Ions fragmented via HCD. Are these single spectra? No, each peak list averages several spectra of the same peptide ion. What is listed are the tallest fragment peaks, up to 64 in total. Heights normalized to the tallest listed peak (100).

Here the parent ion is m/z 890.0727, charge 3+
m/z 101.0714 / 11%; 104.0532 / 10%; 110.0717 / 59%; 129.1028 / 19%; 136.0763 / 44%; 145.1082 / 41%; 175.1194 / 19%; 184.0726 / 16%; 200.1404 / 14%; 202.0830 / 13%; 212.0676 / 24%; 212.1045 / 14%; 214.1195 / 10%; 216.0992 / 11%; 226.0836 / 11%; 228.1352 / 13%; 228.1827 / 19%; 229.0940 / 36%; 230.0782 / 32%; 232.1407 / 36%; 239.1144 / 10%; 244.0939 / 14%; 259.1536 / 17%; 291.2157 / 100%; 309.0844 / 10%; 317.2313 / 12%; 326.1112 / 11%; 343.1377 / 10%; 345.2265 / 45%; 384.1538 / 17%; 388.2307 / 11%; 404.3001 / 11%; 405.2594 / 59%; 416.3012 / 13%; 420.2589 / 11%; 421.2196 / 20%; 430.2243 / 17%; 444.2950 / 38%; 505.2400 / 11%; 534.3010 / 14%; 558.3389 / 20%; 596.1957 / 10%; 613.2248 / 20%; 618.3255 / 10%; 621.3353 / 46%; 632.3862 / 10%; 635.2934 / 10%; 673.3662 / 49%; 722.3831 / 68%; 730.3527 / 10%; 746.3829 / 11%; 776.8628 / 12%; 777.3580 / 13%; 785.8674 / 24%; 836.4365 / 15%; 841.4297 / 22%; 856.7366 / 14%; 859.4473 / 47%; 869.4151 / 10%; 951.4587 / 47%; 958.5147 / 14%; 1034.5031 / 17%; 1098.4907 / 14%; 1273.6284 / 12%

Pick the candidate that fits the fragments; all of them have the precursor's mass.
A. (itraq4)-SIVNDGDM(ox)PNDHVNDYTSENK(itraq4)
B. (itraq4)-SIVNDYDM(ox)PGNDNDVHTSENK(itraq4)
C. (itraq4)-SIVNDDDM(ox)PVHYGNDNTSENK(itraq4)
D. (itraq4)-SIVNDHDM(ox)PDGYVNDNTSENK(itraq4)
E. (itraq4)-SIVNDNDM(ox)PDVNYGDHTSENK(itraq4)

B ((itraq4)-SIVNDYDM(ox)PGNDNDVHTSENK(itraq4)).

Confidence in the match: 99%
Assignments: Imm-M at 104.05; Imm-H at 110.07; Imm-Y at 136.08; cleaved tag at 145.11; int. ND-CO at 202.08; int. VN at 214.12; int. EN-CO at 216.10; int. EN-H2O at 226.08; int. ND at 230.08; b1 at 232.14; int. HT at 239.11; int. EN at 244.09; y1 at 291.22; a2 at 317.23; b2 at 345.23; int. PGND at 384.15; y2-NH3 at 388.23; y2 at 405.26; a3 at 416.30; y6-H2O(2+) at 421.22; y6(2+) at 430.22; b3 at 444.30; y3 at 534.30; b4 at 558.34; int. PGNDND at 613.22; y4 at 621.34; b5 at 673.37; y5 at 722.38; y13-H2O(2+) at 776.86; y13-NH3(2+) at 777.36; y13(2+) at 785.87; b6 at 836.44; y6-H2O at 841.43; y6 at 859.45; b7 at 951.46; y7 at 958.51; b8-CH4SO at 1034.50; b8 at 1098.49